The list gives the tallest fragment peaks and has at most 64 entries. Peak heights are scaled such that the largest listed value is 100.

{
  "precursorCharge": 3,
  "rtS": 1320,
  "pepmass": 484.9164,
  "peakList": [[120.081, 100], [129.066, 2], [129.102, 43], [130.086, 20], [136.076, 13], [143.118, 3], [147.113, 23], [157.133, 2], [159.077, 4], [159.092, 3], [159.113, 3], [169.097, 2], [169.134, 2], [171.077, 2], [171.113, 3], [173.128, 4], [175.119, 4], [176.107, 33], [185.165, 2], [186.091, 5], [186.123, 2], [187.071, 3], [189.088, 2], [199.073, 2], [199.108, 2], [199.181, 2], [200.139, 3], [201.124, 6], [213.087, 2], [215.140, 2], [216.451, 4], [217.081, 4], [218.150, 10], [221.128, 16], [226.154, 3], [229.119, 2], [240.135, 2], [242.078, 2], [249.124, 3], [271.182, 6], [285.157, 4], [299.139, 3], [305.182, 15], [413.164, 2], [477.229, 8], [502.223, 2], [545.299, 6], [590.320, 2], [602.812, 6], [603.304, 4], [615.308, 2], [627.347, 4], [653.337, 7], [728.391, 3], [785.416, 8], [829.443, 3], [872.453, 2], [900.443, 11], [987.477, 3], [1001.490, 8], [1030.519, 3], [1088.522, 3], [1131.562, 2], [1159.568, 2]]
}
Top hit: FTDTERLIGDSAK
P(correct): 0.99
Mods: none | Formula: C62H101N17O23 | Calculated mass: 1451.7256 Da | Mass error: +1.2 ppm | Intensity explained: 62% | Bonds covered: 8 of 12 | Specificity: one end was not made by the enzyme
Assigned peaks: 120.08: immonium F; 129.10: y1-H2O; 147.11: y1; 130.09: y1-NH3; 221.13: a2; 305.18: y3; 218.15: y2; 477.23: y5; 653.34: y12++; 545.30: y10++; 602.81: y11++; 201.12: y2-NH3; 217.08: int(TD); 159.08: int(SA); 171.11: int(IG); 143.12: int(IG-CO); 200.14: y2-H2O; 249.12: b2; 502.22: int(DTER); 199.07: int(TD-H2O); 590.32: y6; 189.09: int(TD-CO)

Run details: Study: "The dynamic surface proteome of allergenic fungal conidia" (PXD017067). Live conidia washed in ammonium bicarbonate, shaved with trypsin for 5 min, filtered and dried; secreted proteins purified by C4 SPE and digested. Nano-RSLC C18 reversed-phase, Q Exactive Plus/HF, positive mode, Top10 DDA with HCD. Sample conditions: organism: Alternaria alternata; material: resting conidia. Protease: trypsin.